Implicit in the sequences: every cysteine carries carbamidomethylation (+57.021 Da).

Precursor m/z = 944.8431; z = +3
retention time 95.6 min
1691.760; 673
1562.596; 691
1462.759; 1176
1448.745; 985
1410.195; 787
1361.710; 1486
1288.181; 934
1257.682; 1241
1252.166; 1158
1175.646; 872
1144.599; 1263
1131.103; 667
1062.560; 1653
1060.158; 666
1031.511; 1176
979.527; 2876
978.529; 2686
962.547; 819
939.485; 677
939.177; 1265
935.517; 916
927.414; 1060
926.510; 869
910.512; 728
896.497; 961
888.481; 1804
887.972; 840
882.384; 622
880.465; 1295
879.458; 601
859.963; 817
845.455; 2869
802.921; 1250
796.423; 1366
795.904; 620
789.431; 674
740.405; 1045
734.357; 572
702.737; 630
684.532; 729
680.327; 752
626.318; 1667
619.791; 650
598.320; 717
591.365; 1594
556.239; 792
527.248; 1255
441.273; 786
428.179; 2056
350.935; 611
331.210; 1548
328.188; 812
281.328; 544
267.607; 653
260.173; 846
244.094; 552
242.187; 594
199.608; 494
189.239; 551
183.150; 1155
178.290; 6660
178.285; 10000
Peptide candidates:
- LKDM[Oxidation]ALEDVLIITGELDENLFLAAR[Methyl] 40%
Observed mass: 2831.507 Da
Annotated peaks:
260.173  y2 +AR[Methyl]
331.210  y3 +A
591.365  y5 +FL
1062.560  y9
1175.646  y10 +L
1361.710  y12 +GE
1462.759  y13 +T
242.187  b2 +LK
1031.511  b9
1144.599  b10 +L
1257.682  b11 +I
939.177  prec-17^3

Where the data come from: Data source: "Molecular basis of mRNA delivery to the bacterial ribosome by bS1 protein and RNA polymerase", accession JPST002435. The biological material was derived from Escherichia coli. Conditions of this sample: fraction: peptide SEC fraction 6. The sample was digested using trypsin. The measurements used Orbitrap Fusion Lumos as the mass spectrometer and HCD for fragmentation.